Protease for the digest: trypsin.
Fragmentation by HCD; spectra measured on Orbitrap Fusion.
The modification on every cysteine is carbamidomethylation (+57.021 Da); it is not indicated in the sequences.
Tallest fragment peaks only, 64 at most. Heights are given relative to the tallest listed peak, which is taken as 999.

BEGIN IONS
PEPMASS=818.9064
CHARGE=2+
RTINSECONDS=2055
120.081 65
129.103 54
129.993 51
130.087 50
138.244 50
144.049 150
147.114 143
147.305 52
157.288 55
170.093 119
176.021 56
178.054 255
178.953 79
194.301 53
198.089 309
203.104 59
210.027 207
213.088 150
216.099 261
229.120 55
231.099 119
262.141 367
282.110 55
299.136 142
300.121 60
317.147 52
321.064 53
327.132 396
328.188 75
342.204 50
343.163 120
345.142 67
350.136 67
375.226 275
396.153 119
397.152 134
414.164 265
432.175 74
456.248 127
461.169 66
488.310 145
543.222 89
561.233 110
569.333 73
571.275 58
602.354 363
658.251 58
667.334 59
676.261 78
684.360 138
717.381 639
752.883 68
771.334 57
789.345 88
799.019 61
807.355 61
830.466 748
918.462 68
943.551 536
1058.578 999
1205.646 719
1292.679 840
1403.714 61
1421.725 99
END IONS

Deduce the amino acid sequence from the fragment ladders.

Charge 2+ and m/z 818.9064 put the neutral mass of the precursor at 1635.798 Da.

Series: y; read from: C-terminus; start: water plus a proton (19.018):
y1 147.114: +128.096 = K
y2 262.141: +115.027 = D
y3 375.226: +113.085 = L/I
y4 488.310: +113.084 = L/I
y5 602.354: +114.044 = N
y6 717.381: +115.027 = D
y7 830.466: +113.085 = L/I
y8 943.551: +113.085 = L/I
y9 1058.578: +115.027 = D
y10 1205.646: +147.068 = F
y11 1292.679: +87.033 = S
y12 1421.725: +129.046 = E
From the last y ion to the intact peptide (MH+): 215.08 = tentatively N + T, or Q + S, order unknown

b series from the N-terminal end, starting value H+ (1.007):
b 216.099: +215.092 = tentatively N + T, or Q + S, order unknown
b 345.142: +129.043 = E
b 432.175: +87.033 = S
b 807.355: +375.180 = an unassigned stretch

Result: [215.092 Da]ESFDLLDNLLDK, incomplete where a mass is shown. Any L could be I.

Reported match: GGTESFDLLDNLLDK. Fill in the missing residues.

The gap of 215.092 is GGT, calculated 215.091.
Calculated mass 1635.799 Da; observed 1635.798 Da.

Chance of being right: 99%
Identified fragments: 147.114 is y1, 262.141 is y2, 375.226 is y3, 488.310 is y4, 602.354 is y5, 717.381 is y6, 830.466 is y7, 943.551 is y8, 1058.578 is y9, 1205.646 is y10, 1292.679 is y11, 1421.725 is y12, 216.099 is b3, 345.142 is b4, 432.175 is b5, 807.355 is b8, 129.103 is y1-H2O, 130.087 is y1-NH3, 1403.714 is y12-H2O, 752.883 is y13-H2O++, 198.089 is b3-H2O, 327.132 is b4-H2O, 414.164 is b5-H2O, 561.233 is b6-H2O, 676.261 is b7-H2O, 789.345 is b8-H2O, 317.147 is a4, 203.104 is int TE-CO, 213.088 is int TE-H2O, 229.120 is int DL, 231.099 is int TE, 342.204 is int DLL, 343.163 is int LDN, 350.136 is int SFD, 456.248 is int LLDN, 120.081 is Imm-F